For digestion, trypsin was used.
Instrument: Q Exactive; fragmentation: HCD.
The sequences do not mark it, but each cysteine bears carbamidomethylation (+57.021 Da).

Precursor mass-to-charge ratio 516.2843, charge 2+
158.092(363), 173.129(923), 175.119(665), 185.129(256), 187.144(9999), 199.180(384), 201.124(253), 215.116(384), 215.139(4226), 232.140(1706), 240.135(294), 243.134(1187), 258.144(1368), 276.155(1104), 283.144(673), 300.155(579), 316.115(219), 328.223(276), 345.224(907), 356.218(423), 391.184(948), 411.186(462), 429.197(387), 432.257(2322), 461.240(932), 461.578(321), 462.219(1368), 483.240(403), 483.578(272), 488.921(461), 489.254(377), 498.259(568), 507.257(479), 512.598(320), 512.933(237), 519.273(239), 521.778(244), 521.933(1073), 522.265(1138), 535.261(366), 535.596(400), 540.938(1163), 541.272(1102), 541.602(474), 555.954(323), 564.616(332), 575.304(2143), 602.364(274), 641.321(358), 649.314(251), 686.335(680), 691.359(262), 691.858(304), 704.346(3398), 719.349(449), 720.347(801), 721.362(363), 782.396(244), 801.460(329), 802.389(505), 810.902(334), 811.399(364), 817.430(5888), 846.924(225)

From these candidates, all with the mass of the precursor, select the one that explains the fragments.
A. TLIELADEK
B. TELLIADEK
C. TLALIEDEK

Final answer: A, TLIELADEK. Counting the matched b and y ions gives 8 for A, 5 for B and 4 for C.

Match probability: 0.99
Fragment assignments: internal-LA = 185.13; a(2) = 187.14; b(2) = 215.14; internal-IE = 243.13; y(2)-H2O = 258.14; y(2) = 276.16; internal-LAD = 300.16; internal-ADE = 316.12; b(3) = 328.22; internal-LIE = 356.22; y(3) = 391.18; internal-ELAD = 429.20; y(4) = 462.22; y(5) = 575.30; y(6)-H2O = 686.34; y(6) = 704.35; y(7) = 817.43